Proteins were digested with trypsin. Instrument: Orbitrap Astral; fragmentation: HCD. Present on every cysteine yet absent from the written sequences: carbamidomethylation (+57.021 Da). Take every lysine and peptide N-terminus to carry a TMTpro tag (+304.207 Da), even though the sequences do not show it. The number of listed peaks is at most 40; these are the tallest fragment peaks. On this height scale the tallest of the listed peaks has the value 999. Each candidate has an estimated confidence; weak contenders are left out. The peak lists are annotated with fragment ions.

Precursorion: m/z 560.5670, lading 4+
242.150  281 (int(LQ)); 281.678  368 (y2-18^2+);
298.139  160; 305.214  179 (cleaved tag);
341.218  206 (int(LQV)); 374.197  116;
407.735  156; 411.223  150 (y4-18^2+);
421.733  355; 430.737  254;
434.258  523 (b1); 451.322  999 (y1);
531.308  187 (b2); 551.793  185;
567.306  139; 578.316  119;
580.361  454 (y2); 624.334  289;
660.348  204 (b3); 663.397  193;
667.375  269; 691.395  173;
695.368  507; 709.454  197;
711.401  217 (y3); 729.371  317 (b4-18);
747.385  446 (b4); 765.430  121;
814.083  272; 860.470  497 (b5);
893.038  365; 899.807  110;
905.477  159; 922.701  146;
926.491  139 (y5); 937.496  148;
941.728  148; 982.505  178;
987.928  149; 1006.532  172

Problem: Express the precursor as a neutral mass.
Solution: 2238.239 Da. Working: subtract the proton mass 1.00728 from the m/z, then multiply by 4.

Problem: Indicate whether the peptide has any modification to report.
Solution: No, none.

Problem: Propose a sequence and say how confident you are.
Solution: EPESILQVLSQMEK [0.99]